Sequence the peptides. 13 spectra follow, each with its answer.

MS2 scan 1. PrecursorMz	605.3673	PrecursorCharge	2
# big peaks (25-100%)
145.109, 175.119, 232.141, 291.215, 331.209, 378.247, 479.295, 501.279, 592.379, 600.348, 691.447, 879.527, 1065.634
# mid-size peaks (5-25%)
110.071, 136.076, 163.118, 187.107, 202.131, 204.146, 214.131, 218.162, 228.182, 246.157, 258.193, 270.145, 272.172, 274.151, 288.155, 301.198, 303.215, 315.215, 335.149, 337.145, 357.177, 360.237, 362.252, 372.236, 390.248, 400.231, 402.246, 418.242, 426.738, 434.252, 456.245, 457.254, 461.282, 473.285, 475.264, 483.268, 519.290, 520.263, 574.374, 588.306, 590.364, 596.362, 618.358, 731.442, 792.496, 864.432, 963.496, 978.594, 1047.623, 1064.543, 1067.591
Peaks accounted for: {"291.215": "y1", "378.247": "y2", "479.295": "y3", "592.379": "y4", "691.447": "y5", "792.496": "y6", "879.527": "y7", "978.594": "y8", "232.141": "b1", "331.209": "b2", "418.242": "b3", "519.290": "b4", "618.358": "b5", "731.442": "b6", "360.237": "y2-H2O", "461.282": "y3-H2O", "574.374": "y4-H2O", "400.231": "b3-H2O", "501.279": "b4-H2O", "600.348": "b5-H2O", "204.146": "a1", "303.215": "a2", "390.248": "a3", "590.364": "a5", "596.362": "precursor-H2O 2+", "187.107": "int VS", "270.145": "int VST-H2O", "288.155": "int VST", "145.109": "intact tag"}
Peptide call: [iTRAQ4plex]-SVSTVLTSK[iTRAQ4plex]
Confidence: 0.99
PTMs: an iTRAQ 4-plex tag on the N-terminus and an iTRAQ 4-plex tag on K9
Monoisotopic mass: 1208.7220 Da
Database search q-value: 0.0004
Residues whose order the peaks leave open: none

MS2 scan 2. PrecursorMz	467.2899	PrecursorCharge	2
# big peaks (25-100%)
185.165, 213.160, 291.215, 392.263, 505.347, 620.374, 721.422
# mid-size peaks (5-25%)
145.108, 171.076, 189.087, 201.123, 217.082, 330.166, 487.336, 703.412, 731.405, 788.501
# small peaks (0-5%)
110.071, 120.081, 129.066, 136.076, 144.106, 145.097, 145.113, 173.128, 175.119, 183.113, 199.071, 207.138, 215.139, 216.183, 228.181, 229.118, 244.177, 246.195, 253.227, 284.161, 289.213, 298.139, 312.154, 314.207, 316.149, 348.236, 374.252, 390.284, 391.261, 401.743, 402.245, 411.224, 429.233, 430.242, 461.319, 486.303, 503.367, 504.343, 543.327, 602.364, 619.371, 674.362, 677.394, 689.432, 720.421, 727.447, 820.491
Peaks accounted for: {"291.215": "y1", "392.263": "y2", "505.347": "y3", "620.374": "y4", "721.422": "y5", "820.491": "y6", "213.160": "b2", "314.207": "b3", "429.233": "b4", "374.252": "y2-H2O", "487.336": "y3-H2O", "602.364": "y4-H2O", "703.412": "y5-H2O", "401.743": "y6-H2O 2+", "411.224": "b4-H2O", "185.165": "a2", "173.128": "int VT-CO", "183.113": "int VT-H2O", "189.087": "int TD-CO", "199.071": "int TD-H2O", "201.123": "int VT", "215.139": "int LT", "217.082": "int TD", "229.118": "int DL", "298.139": "int VTD-H2O", "312.154": "int TDL-H2O", "316.149": "int VTD", "330.166": "int TDL", "145.108": "intact tag"}
Peptide call: LVTDLTK[iTRAQ4plex]
Confidence: 0.99
PTMs: an iTRAQ 4-plex tag on K7
Monoisotopic mass: 932.5664 Da
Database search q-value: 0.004
Residues whose order the peaks leave open: none

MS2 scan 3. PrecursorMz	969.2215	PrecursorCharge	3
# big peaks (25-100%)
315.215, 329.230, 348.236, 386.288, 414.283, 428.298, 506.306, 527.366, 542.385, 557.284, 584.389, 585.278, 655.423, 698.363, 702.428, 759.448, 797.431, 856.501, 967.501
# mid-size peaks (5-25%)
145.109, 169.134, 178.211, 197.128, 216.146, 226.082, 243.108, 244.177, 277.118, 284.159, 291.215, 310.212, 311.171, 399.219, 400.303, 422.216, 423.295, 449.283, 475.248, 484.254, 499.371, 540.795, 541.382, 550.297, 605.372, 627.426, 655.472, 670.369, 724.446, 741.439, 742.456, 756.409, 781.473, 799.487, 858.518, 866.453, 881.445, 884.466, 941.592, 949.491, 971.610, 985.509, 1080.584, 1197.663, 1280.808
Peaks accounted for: {"291.215": "y1", "348.236": "y2", "449.283": "y3", "506.306": "y4", "605.372": "y5", "702.428": "y6", "759.448": "y7", "858.518": "y8", "971.610": "y9", "1280.808": "y12", "422.216": "b2", "585.278": "b3", "698.363": "b4", "797.431": "b5", "884.466": "b6", "985.509": "b7", "1197.663": "b9", "741.439": "y7-H2O", "866.453": "b6-H2O", "967.501": "b7-H2O", "1080.584": "b8-H2O", "557.284": "a3", "670.369": "a4", "310.212": "int PVL", "311.171": "int NPV", "423.295": "int PVLL", "145.109": "intact tag"}
Peptide call: [iTRAQ4plex]-YNYLVSTLVANQNPVLLVGPVGTGK[iTRAQ4plex] at M+1
Confidence: 0.95
PTMs: an iTRAQ 4-plex tag on the N-terminus and an iTRAQ 4-plex tag on K25
Monoisotopic mass: 2903.6364 Da
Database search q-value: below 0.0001
Residues whose order the peaks leave open: Y1-N2, L8-V9, A10-N13, P14-L16

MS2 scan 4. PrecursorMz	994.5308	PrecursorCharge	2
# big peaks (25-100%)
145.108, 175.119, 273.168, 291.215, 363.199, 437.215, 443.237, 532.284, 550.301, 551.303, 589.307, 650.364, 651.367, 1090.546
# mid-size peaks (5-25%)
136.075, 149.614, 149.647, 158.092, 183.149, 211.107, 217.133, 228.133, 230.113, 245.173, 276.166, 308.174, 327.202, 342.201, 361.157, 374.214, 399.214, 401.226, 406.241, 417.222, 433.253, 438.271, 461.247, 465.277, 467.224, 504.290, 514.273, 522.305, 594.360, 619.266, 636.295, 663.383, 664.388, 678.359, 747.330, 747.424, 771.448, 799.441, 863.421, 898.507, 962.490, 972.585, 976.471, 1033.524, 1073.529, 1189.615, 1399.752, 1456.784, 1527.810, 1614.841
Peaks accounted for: {"175.119": "y1", "276.166": "y2", "363.199": "y3", "636.295": "y6", "863.421": "y8", "962.490": "y9", "1033.524": "y10", "1090.546": "y11", "1189.615": "y12", "1399.752": "y14", "1456.784": "y15", "1527.810": "y16", "1614.841": "y17", "273.168": "b1", "374.214": "b2", "461.247": "b3", "532.284": "b4", "589.307": "b5", "799.441": "b7", "898.507": "b8", "158.092": "y1-NH3", "619.266": "y6-NH3", "747.330": "y7-NH3", "1073.529": "y11-NH3", "443.237": "b3-H2O", "514.273": "b4-H2O", "245.173": "a1", "433.253": "a3", "504.290": "a4", "771.448": "a7", "228.133": "int VQ", "327.202": "int VVQ", "438.271": "int PLVGA", "145.108": "intact tag"}
Peptide call: [iTRAQ4plex]-QTSAGPLVGAVVQGTN[Deamidated]STR
Confidence: 0.98
PTMs: an iTRAQ 4-plex tag on the N-terminus and deamidation on N16
Monoisotopic mass: 1987.0456 Da
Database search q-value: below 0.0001
Residues whose order the peaks leave open: P6-L7, V12-Q13, G14-N16

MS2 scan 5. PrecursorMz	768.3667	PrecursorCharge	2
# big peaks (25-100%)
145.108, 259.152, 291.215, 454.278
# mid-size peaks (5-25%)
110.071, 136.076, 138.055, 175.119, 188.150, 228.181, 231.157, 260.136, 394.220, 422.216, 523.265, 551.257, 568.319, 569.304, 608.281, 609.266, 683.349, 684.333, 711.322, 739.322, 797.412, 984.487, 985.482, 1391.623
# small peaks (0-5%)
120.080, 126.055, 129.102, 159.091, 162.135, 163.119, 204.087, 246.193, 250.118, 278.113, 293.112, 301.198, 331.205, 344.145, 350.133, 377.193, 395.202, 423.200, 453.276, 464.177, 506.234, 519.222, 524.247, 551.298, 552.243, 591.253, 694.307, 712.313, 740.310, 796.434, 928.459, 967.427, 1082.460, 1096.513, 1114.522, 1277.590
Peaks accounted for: {"291.215": "y1", "454.278": "y2", "569.304": "y3", "684.333": "y4", "797.412": "y5", "928.459": "y6", "985.482": "y7", "1114.522": "y8", "1277.590": "y9", "259.152": "b1", "422.216": "b2", "551.257": "b3", "608.281": "b4", "739.322": "b5", "967.427": "b7", "1082.460": "b8", "551.298": "y3-H2O", "1096.513": "y8-H2O", "591.253": "b4-NH3", "231.157": "a1", "394.220": "a2", "523.265": "a3", "711.322": "a5", "293.112": "int YE", "344.145": "int IDN[Deamidated]", "350.133": "int YEG", "136.076": "imm Y", "145.108": "intact tag"}
Peptide call: [iTRAQ4plex]-NYEGMIDN[Deamidated]YK[iTRAQ4plex]
Confidence: 0.99
PTMs: an iTRAQ 4-plex tag on the N-terminus, deamidation on N8 and an iTRAQ 4-plex tag on K10
Monoisotopic mass: 1534.7217 Da
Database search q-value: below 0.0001
Residues whose order the peaks leave open: none

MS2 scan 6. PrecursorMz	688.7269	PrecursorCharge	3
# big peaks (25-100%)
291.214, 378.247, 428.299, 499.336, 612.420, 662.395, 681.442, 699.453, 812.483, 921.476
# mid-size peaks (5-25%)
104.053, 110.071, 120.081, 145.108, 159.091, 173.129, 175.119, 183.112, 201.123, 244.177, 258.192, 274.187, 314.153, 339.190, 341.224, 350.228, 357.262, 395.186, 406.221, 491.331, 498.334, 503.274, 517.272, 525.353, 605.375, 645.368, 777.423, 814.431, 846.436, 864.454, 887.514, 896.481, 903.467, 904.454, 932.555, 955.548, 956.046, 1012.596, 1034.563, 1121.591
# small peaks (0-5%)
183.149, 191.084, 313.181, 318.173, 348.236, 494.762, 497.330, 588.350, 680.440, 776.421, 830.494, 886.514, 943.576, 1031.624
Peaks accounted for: {"291.214": "y1", "378.247": "y2", "491.331": "y3", "605.375": "y4", "662.395": "y5", "777.423": "y6", "864.454": "y7", "921.476": "y8", "1034.563": "y9", "1121.591": "y10", "244.177": "b1", "357.262": "b2", "428.299": "b3", "499.336": "b4", "612.420": "b5", "699.453": "b6", "830.494": "b7", "943.576": "b8", "274.187": "y1-NH3", "588.350": "y4-NH3", "645.368": "y5-NH3", "846.436": "y7-H2O", "903.467": "y8-H2O", "904.454": "y8-NH3", "681.442": "b6-H2O", "812.483": "b7-H2O", "1012.596": "b9-H2O", "173.129": "int IS-CO", "183.112": "int IS-H2O", "201.123": "int IS", "104.053": "imm M", "145.108": "intact tag"}
Peptide call: [iTRAQ4plex]-VIAAISMLSLGSN[Deamidated]GNLSK[iTRAQ4plex]
Confidence: 0.99
PTMs: an iTRAQ 4-plex tag on the N-terminus, deamidation on N13 and an iTRAQ 4-plex tag on K18
Monoisotopic mass: 2063.1540 Da
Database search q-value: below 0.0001
Residues whose order the peaks leave open: none

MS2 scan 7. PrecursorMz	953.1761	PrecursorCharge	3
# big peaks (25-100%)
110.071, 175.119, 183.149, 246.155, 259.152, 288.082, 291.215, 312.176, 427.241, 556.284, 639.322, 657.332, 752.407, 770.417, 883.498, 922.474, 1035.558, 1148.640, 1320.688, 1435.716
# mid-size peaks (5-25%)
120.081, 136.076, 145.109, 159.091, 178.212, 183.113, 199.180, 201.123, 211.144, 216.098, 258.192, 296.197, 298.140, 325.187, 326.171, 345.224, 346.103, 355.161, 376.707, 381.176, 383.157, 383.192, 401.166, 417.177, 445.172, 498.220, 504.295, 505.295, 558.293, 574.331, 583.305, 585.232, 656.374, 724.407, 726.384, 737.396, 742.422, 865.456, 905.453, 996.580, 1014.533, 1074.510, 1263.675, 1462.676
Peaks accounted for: {"175.119": "y1", "246.155": "y2", "574.331": "y5", "737.396": "y6", "865.456": "y7", "922.474": "y8", "1035.558": "y9", "1148.640": "y10", "1263.675": "y11", "1320.688": "y12", "1435.716": "y13", "259.152": "b1", "427.241": "b3", "556.284": "b4", "657.332": "b5", "770.417": "b6", "883.498": "b7", "996.580": "b8", "905.453": "y8-NH3", "639.322": "b5-H2O", "752.407": "b6-H2O", "742.422": "a6", "183.113": "int LS-H2O", "183.149": "int PL-CO", "201.123": "int LS", "211.144": "int PL", "216.098": "int SQ", "288.082": "int N[Deamidated]GD", "298.140": "int PAE", "326.171": "int PLN[Deamidated]", "383.192": "int PLN[Deamidated]G", "401.166": "int LN[Deamidated]GD", "498.220": "int PLN[Deamidated]GD", "136.076": "imm Y", "145.109": "intact tag"}
Peptide call: [iTRAQ4plex]-NPAETLLLSEPLN[Deamidated]GDLLGQYSQLAR
Confidence: 0.85
PTMs: an iTRAQ 4-plex tag on the N-terminus and deamidation on N13
Monoisotopic mass: 2856.4991 Da
Residues whose order the peaks leave open: P2-A3, S9-L12, S21-L23

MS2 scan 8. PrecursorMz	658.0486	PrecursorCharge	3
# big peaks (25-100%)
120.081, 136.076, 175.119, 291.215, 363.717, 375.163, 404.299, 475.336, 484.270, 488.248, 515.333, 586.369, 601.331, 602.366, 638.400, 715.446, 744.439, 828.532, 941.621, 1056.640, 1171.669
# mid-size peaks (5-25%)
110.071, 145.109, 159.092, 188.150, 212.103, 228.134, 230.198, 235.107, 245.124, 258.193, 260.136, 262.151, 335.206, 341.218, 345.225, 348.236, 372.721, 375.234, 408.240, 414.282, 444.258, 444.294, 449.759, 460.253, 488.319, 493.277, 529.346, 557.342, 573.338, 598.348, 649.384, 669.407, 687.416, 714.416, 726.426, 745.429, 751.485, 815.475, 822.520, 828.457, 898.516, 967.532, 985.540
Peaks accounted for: {"291.215": "y1", "404.299": "y2", "475.336": "y3", "638.400": "y4", "751.485": "y5", "822.520": "y6", "258.193": "b1", "345.225": "b2", "444.294": "b3", "515.333": "b4", "586.369": "b5", "687.416": "b6", "744.439": "b7", "815.475": "b8", "669.407": "b6-H2O", "726.426": "b7-H2O", "898.516": "b9-H2O", "985.540": "b10-H2O", "230.198": "a1", "120.081": "imm F", "136.076": "imm Y", "145.109": "intact tag"}
Peptide call: [iTRAQ4plex]-ISVAATGATSFALYALK[iTRAQ4plex]
Confidence: 0.99
PTMs: an iTRAQ 4-plex tag on the N-terminus and an iTRAQ 4-plex tag on K17
Monoisotopic mass: 1971.1284 Da
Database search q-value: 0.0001
Residues whose order the peaks leave open: T9-F11

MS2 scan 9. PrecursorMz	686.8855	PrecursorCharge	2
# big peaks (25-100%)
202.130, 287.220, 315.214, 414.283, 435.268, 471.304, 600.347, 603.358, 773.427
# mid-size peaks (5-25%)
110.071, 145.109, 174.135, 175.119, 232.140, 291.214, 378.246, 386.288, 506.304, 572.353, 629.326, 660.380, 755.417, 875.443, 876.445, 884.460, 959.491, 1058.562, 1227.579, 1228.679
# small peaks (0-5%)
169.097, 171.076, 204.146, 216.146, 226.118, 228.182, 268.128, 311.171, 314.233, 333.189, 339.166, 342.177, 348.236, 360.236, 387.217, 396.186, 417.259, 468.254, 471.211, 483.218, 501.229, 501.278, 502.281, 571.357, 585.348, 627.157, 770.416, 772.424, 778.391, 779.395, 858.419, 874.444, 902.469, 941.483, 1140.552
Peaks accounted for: {"291.214": "y1", "378.246": "y2", "435.268": "y3", "506.304": "y4", "603.358": "y5", "660.380": "y6", "773.427": "y7", "387.217": "y7 2+", "902.469": "y8", "959.491": "y9", "1058.562": "y10", "202.130": "b1", "315.214": "b2", "414.283": "b3", "471.304": "b4", "600.347": "b5", "770.416": "b7", "360.236": "y2-H2O", "417.259": "y3-H2O", "585.348": "y5-H2O", "755.417": "y7-H2O", "884.460": "y8-H2O", "941.483": "y9-H2O", "174.135": "a1", "287.220": "a2", "386.288": "a3", "572.353": "a5", "169.097": "int PA", "171.076": "int P[Oxidation]G", "226.118": "int GPA", "268.128": "int P[Oxidation]GP", "339.166": "int P[Oxidation]GPA", "396.186": "int P[Oxidation]GPAG", "483.218": "int P[Oxidation]GPAGS", "145.109": "intact tag"}
Peptide call: [iTRAQ4plex]-GLVGEP[Oxidation]GPAGSK[iTRAQ4plex]
Confidence: 0.90
PTMs: an iTRAQ 4-plex tag on the N-terminus, oxidation on P6 and an iTRAQ 4-plex tag on K12
Monoisotopic mass: 1371.7602 Da
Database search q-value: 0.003
Residues whose order the peaks leave open: none

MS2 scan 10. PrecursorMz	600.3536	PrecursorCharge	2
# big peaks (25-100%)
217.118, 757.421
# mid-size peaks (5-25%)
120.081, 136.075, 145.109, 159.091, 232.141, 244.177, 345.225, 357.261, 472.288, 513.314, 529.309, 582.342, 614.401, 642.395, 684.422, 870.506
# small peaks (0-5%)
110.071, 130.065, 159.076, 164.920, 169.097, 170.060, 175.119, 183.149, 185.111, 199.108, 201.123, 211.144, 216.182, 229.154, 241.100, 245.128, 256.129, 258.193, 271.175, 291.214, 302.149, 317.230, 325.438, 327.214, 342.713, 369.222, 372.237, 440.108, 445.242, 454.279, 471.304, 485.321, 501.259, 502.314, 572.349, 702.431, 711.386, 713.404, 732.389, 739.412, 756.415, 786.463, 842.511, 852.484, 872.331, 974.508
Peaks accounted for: {"217.118": "y2", "244.177": "b1", "357.261": "b2", "472.288": "b3", "529.309": "b4", "642.395": "b5", "757.421": "b6", "870.506": "b7", "199.108": "y2-H2O", "454.279": "b3-H2O", "739.412": "b6-H2O", "216.182": "a1", "614.401": "a5", "842.511": "a7", "183.149": "int LP-CO", "211.144": "int LP", "145.109": "intact tag"}
Peptide call: [iTRAQ4plex]-VIDGLDLLPT
Confidence: 0.99
PTMs: an iTRAQ 4-plex tag on the N-terminus
Monoisotopic mass: 1198.6931 Da
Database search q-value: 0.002
Residues whose order the peaks leave open: P9-T10

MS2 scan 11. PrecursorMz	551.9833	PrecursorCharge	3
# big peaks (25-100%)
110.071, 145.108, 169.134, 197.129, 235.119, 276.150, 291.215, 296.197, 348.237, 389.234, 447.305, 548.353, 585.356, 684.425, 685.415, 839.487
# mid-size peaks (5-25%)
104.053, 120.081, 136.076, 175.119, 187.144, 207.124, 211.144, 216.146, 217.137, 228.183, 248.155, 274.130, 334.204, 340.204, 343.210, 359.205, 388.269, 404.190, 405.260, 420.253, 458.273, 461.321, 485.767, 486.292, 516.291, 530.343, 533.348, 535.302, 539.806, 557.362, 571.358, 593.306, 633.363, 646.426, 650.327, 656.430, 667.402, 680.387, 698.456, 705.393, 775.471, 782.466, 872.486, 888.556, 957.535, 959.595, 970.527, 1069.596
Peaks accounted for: {"291.215": "y1", "348.237": "y2", "447.305": "y3", "548.353": "y4", "685.415": "y5", "343.210": "y5 2+", "782.466": "y6", "839.487": "y7", "970.527": "y8", "485.767": "y8 2+", "1069.596": "y9", "535.302": "y9 2+", "633.363": "y11 2+", "276.150": "b1", "389.234": "b2", "486.292": "b3", "585.356": "b4", "684.425": "b5", "872.486": "b7", "530.343": "y4-H2O", "667.402": "y5-H2O", "334.204": "y5-H2O 2+", "248.155": "a1", "557.362": "a4", "656.430": "a5", "169.134": "int PV-CO", "197.129": "int PV", "207.124": "int PH-CO", "211.144": "int LP", "235.119": "int PH", "296.197": "int PVV", "104.053": "imm M", "110.071": "imm H", "145.108": "intact tag"}
Peptide call: [iTRAQ4plex]-MLPVVMGPHTVGK[iTRAQ4plex]
Confidence: 0.99
PTMs: an iTRAQ 4-plex tag on the N-terminus and an iTRAQ 4-plex tag on K13
Monoisotopic mass: 1652.9350 Da
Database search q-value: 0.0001
Residues whose order the peaks leave open: none

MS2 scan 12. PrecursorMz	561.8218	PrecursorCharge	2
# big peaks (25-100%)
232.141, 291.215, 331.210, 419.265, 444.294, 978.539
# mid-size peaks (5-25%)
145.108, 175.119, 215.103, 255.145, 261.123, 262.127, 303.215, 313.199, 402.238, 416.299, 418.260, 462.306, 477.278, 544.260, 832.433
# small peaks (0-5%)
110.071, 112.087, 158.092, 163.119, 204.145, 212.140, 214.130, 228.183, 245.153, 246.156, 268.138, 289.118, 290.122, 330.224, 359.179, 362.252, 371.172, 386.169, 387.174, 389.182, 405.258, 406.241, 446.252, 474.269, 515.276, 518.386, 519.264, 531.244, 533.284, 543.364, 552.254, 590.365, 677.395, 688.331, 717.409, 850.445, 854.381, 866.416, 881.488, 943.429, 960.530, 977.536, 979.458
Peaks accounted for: {"291.215": "y1", "406.241": "y2", "477.278": "y3", "590.365": "y4", "677.395": "y5", "881.488": "y7", "446.252": "b3", "533.284": "b4", "717.409": "b6", "832.433": "b7", "515.276": "b4-H2O", "418.260": "a3", "145.108": "intact tag"}
Peptide call: [iTRAQ4plex]-PGFSIADK[iTRAQ4plex]
Confidence: 0.90
PTMs: an iTRAQ 4-plex tag on the N-terminus and an iTRAQ 4-plex tag on K8
Monoisotopic mass: 1121.6324 Da
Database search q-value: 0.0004
Residues whose order the peaks leave open: G2-F3

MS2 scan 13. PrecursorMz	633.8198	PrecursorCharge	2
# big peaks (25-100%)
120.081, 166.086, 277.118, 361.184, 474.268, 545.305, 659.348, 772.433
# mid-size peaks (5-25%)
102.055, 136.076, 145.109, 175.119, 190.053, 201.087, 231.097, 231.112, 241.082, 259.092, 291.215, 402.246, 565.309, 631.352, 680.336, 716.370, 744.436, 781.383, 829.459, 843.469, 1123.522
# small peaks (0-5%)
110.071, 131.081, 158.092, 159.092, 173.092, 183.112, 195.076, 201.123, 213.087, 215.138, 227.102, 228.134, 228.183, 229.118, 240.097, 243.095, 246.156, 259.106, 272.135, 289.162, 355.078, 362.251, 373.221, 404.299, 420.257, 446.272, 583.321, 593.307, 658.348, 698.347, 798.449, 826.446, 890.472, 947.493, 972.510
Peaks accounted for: {"166.086": "y1", "246.156": "b1", "361.184": "b2", "474.268": "b3", "545.305": "b4", "659.348": "b5", "772.433": "b6", "843.469": "b7", "972.510": "b8", "277.118": "y2-H2O", "826.446": "b7-NH3", "446.272": "a3", "631.352": "a5", "744.436": "a6", "173.092": "int AE-CO", "201.087": "int AE", "201.123": "int DI-CO", "228.134": "int NL", "229.118": "int DI", "231.097": "int EE-CO", "241.082": "int EE-H2O", "259.092": "int EE", "102.055": "imm E", "120.081": "imm F", "145.109": "intact tag"}
Peptide call: [iTRAQ4plex]-TDIANLAEEF
Confidence: 0.99
PTMs: an iTRAQ 4-plex tag on the N-terminus
Monoisotopic mass: 1265.6261 Da
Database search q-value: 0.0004
Residues whose order the peaks leave open: none

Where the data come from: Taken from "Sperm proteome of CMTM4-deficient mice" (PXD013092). Source species: Mus musculus. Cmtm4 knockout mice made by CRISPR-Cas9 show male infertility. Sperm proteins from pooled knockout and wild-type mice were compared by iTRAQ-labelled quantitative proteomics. The proteins were cleaved with trypsin. What were the spectra measured on? Q Exactive.